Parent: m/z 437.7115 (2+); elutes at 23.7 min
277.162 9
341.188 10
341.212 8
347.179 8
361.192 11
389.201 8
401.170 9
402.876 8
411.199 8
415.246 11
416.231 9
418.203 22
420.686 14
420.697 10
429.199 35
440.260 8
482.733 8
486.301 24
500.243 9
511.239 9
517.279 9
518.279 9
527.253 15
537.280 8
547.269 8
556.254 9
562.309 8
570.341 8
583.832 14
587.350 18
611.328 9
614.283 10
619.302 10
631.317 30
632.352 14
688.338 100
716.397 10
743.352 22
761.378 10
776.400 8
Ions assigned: 418.203 -> y3, 429.199 -> p-NH3++, 500.243 -> y4-NH3, 517.279 -> y4, 614.283 -> y5-NH3, 631.317 -> y5, 688.338 -> y6
Proposed sequence: WGNVNER
Certainty: secure
PTMs: none
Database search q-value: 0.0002
Residues whose order the peaks leave open: N5-R7

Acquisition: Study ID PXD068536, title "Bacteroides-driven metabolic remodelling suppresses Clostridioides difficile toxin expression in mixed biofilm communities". The sample is from Phocaeicola dorei CL02T00C15. Conditions of this sample: strain: CL02T00C15; medium: SAB+ broth. For digestion, trypsin was used. Instrument of acquisition: timsTOF Pro.